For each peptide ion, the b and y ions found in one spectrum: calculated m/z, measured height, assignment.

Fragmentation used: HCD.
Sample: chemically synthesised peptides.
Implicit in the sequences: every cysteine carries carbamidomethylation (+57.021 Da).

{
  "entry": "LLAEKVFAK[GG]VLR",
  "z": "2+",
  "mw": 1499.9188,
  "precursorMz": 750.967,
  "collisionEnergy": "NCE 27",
  "ions": [[175.119, 15, "y1"], [227.175, 20, "b2"], [288.203, 11, "y2"], [298.213, 12, "b3"], [427.255, 22, "b4"], [537.843, 19, "y8^2"], [555.350, 14, "b5"], [602.364, 20, "y9^2"], [629.409, 14, "y4"], [637.883, 76, "y10^2"], [654.419, 40, "b6"], [694.425, 23, "y11^2"], [700.446, 34, "y5"], [801.487, 11, "b7"], [847.515, 100, "y6"], [872.524, 8, "b8"], [946.583, 89, "y7"], [1074.678, 39, "y8"], [1203.721, 16, "y9"], [1274.758, 17, "y10"], [1326.814, 13, "b11"]]
}

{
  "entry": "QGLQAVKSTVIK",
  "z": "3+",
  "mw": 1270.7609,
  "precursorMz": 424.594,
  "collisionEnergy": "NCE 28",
  "ions": [[147.113, 54, "y1"], [186.087, 3, "b2"], [260.197, 24, "y2"], [274.176, 1, "y5^2"], [299.171, 28, "b3"], [338.224, 35, "y6^2"], [359.265, 8, "y3"], [387.758, 22, "y7^2"], [423.276, 100, "y8^2"], [427.230, 4, "b4"], [457.259, 1, "b9^2"], [460.313, 9, "y4"], [487.306, 32, "y9^2"], [506.793, 1, "b10^2"], [543.848, 17, "y10^2"], [547.345, 60, "y5"], [563.335, 2, "b11^2"], [572.358, 31, "y11^2"], [597.336, 3, "b6"], [675.440, 49, "y6"], [774.508, 11, "y7"], [845.545, 11, "y8"], [973.604, 1, "y9"]]
}

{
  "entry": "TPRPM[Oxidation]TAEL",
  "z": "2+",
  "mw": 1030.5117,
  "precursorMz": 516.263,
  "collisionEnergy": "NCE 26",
  "ions": [[132.102, 46, "y1"], [199.108, 3, "b2"], [261.145, 16, "y2"], [300.152, 4, "b5^2"], [332.182, 3, "y3"], [350.676, 41, "b6^2"], [355.209, 9, "b3"], [386.195, 40, "b7^2"], [450.716, 100, "b8^2"], [465.739, 4, "y8^2"], [599.297, 15, "b5"], [677.317, 4, "y6"], [700.345, 31, "b6"], [771.382, 99, "b7"], [833.419, 3, "y7"], [900.424, 97, "b8"], [930.471, 3, "y8"]]
}

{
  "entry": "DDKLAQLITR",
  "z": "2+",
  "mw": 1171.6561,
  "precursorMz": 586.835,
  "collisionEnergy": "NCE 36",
  "ions": [[175.119, 9, "y1"], [231.061, 2, "b2"], [276.167, 6, "y2"], [359.156, 5, "b3"], [389.251, 8, "y3"], [471.808, 7, "y8^2"], [472.240, 13, "b4"], [502.335, 13, "y4"], [529.322, 3, "y9^2"], [543.277, 3, "b5"], [630.393, 25, "y5"], [701.430, 100, "y6"], [814.515, 61, "y7"], [942.609, 3, "y8"]]
}

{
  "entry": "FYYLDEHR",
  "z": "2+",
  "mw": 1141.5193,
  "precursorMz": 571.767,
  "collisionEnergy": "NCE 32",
  "ions": [[175.119, 13, "y1"], [311.139, 34, "b2"], [312.178, 22, "y2"], [335.169, 2, "y5^2"], [416.701, 10, "y6^2"], [441.220, 21, "y3"], [474.202, 5, "b3"], [498.233, 6, "y7^2"], [556.247, 35, "y4"], [669.331, 48, "y5"], [832.395, 100, "y6"], [995.458, 16, "y7"]]
}

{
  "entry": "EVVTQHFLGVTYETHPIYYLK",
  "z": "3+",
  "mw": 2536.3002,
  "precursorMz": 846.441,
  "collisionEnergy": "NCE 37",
  "ions": [[147.113, 58, "y1"], [229.118, 77, "b2"], [260.197, 36, "y2"], [328.187, 17, "b3"], [423.260, 25, "y3"], [429.234, 7, "b4"], [467.263, 5, "y7^2"], [557.293, 5, "b5"], [586.324, 34, "y4"], [694.352, 26, "b6"], [699.408, 7, "y5"], [714.364, 5, "y11^2"], [796.460, 100, "y6"], [841.420, 26, "b7"], [871.431, 5, "b15^2"], [919.957, 3, "b16^2"], [933.519, 12, "y7"], [954.504, 16, "b8"], [976.499, 5, "b17^2"], [1011.526, 23, "b9"], [1034.567, 13, "y8"], [1110.594, 14, "b10"], [1163.609, 10, "y9"], [1211.642, 3, "b11"], [1326.673, 13, "y10"], [1427.721, 10, "y11"], [1503.748, 5, "b13"], [1583.810, 7, "y13"], [1604.796, 5, "b14"], [1696.895, 3, "y14"]]
}

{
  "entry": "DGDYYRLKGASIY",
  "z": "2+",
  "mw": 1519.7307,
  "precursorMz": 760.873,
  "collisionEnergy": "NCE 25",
  "ions": [[288.083, 25, "b3"], [295.165, 12, "y2"], [570.278, 25, "b10^2"], [613.794, 25, "b11^2"], [617.335, 50, "y10^2"], [670.336, 100, "b12^2"], [703.359, 100, "y12^2"], [883.394, 12, "b7"], [1011.489, 50, "b8"], [1139.548, 25, "b10"]]
}

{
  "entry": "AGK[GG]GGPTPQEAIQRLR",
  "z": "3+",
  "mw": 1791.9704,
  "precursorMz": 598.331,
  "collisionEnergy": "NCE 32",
  "ions": [[175.119, 3, "y1"], [288.203, 1, "y2"], [371.204, 14, "b3"], [378.746, 1, "y6^2"], [428.225, 2, "b4"], [485.247, 1, "b5"], [555.823, 8, "y9^2"], [606.346, 1, "y10^2"], [654.873, 14, "y11^2"], [683.383, 23, "y12^2"], [711.894, 100, "y13^2"], [756.484, 1, "y6"], [832.963, 2, "y14^2"], [861.474, 1, "y15^2"], [1110.638, 1, "y9"]]
}

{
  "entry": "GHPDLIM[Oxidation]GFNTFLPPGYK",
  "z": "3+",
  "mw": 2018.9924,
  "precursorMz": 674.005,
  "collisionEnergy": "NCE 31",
  "ions": [[147.113, 2, "y1"], [195.088, 32, "b2"], [281.155, 6, "y5^2"], [310.176, 1, "y2"], [317.171, 1, "b6^2"], [367.198, 2, "y3"], [390.689, 6, "b7^2"], [407.167, 3, "b4"], [419.200, 3, "b8^2"], [464.250, 14, "y4"], [492.734, 1, "b9^2"], [520.251, 10, "b5"], [561.303, 100, "y5"], [600.279, 8, "b11^2"], [633.336, 17, "b6"], [674.387, 25, "y6"], [780.371, 8, "b7"], [821.456, 13, "y7"], [837.392, 14, "b8"], [922.503, 9, "y8"], [984.461, 5, "b9"], [1036.546, 9, "y9"], [1098.504, 3, "b10"], [1183.615, 1, "y10"], [1199.551, 2, "b11"], [1240.636, 1, "y11"], [1346.620, 1, "b12"]]
}

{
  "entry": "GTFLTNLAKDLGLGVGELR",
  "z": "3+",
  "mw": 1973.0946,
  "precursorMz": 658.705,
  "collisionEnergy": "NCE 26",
  "ions": [[159.076, 5, "b2"], [175.119, 7, "y1"], [287.171, 3, "y5^2"], [288.203, 8, "y2"], [306.145, 6, "b3"], [372.224, 9, "y7^2"], [417.246, 5, "y3"], [419.229, 4, "b4"], [474.267, 46, "y4"], [531.285, 10, "b10^2"], [573.336, 20, "y5"], [578.838, 4, "y11^2"], [614.356, 8, "y12^2"], [616.338, 14, "b12^2"], [630.357, 100, "y6"], [670.898, 6, "y13^2"], [672.880, 6, "b13^2"], [701.390, 9, "b14^2"], [727.920, 13, "y14^2"], [743.441, 13, "y7"], [747.404, 4, "b7"], [778.444, 38, "y15^2"], [800.462, 30, "y8"], [834.986, 24, "y16^2"], [908.520, 11, "y17^2"], [1028.573, 5, "y10"], [1061.563, 15, "b10"], [1174.647, 6, "b11"], [1231.668, 30, "b12"], [1401.774, 5, "b14"]]
}

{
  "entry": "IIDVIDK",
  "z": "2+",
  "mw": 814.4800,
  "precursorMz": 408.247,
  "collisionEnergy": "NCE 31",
  "ions": [[147.113, 31, "y1"], [227.175, 13, "b2"], [262.140, 100, "y2"], [342.202, 6, "b3"], [375.224, 52, "y3"], [441.271, 3, "b4"], [474.292, 25, "y4"], [589.319, 93, "y5"], [702.403, 48, "y6"]]
}